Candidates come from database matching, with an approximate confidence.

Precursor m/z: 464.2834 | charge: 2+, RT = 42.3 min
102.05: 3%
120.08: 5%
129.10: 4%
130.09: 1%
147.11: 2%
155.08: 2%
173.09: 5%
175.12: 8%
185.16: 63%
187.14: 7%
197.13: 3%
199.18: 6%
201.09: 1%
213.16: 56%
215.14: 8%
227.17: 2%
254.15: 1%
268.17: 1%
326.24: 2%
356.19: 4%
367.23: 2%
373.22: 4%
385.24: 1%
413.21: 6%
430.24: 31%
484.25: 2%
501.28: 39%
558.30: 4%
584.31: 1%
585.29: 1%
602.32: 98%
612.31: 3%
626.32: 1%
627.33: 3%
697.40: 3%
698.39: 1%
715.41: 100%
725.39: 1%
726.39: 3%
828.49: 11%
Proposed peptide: VLITAGPTR - very high, 99%
Modified residues: none | Backbone bonds with an ion: 7 of 8 | Source protein: Coenzyme A biosynthesis bifunctional protein CoaBC (coaBC, Q9KVD1) | Species: Vibrio cholerae
Peak labels: {"internal GP": 155.08, "internal TA": 173.09, "y1": 175.12, "a2": 185.16, "internal IT-CO": 187.14, "internal IT-H2O": 197.13, "internal LI-CO": 199.18, "b2": 213.16, "internal IT": 215.14, "internal LI": 227.17, "b3": 326.24, "y3-NH3": 356.19, "y3": 373.22, "y4-NH3": 413.21, "y4": 430.24, "y5-NH3": 484.25, "y5": 501.28, "y6-H2O": 584.31, "y6-NH3": 585.29, "y6": 602.32, "y7-H2O": 697.40, "y7": 715.41, "y8": 828.49}

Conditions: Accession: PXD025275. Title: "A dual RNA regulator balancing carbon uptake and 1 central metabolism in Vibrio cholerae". Species: Vibrio cholerae O1 biovar El Tor str. N16961. Sample conditions: material: cell lysate immunoprecipitate; genotype: wild type with SPA-tagged vcdP over-expression plasmid; treatment: anti-FLAG pull-down; medium: LB; time: mid-log phase. Proteins were digested with trypsin. Acquired on Q Exactive Plus with HCD.